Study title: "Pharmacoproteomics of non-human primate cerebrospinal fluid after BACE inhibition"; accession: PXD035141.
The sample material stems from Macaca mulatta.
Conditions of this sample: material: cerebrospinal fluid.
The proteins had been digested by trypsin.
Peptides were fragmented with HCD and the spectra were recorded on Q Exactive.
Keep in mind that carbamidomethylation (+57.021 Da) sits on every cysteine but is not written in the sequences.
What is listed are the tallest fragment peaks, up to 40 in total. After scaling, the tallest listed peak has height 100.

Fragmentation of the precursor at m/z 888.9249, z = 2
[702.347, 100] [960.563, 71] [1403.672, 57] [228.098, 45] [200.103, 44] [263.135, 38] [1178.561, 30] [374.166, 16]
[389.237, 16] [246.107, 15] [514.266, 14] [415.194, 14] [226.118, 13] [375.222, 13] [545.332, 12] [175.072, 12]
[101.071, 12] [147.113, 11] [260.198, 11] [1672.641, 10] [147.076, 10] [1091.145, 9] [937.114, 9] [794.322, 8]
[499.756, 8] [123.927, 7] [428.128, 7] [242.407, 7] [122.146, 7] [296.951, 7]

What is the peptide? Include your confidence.
SSAQPQGSCSLEGVEIK
Confidence in the match: confident

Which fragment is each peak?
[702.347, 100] [y13²⁺] [960.563, 71] [unassigned] [1403.672, 57] [y13] [228.098, 45] [b3-H2O] [200.103, 44] [AQ internal] [263.135, 38] [unassigned] [1178.561, 30] [y11] [374.166, 16] [b4]
[389.237, 16] [y3] [246.107, 15] [b3] [514.266, 14] [unassigned] [415.194, 14] [unassigned] [226.118, 13] [QP internal] [375.222, 13] [unassigned] [545.332, 12] [y5] [175.072, 12] [b2]
[101.071, 12] [imm. Q] [147.113, 11] [y1] [260.198, 11] [y2] [1672.641, 10] [unassigned] [147.076, 10] [a2] [1091.145, 9] [unassigned] [937.114, 9] [unassigned] [794.322, 8] [unassigned]
[499.756, 8] [unassigned] [123.927, 7] [unassigned] [428.128, 7] [unassigned] [242.407, 7] [unassigned] [122.146, 7] [unassigned] [296.951, 7] [unassigned]

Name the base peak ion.
The ion at m/z 702.347 is y13²⁺, corresponding to the last 13 residues (PQGSCSLEGVEIK), charge 2+.

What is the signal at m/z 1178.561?
The ion y11 gives the peak at m/z 1178.561; it corresponds to the last 11 residues (GSCSLEGVEIK), charge 1+.

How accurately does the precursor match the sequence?
The m/z should be 888.9253 in theory, so the error is -0.4 ppm.

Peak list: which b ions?
b2, b3 and b4.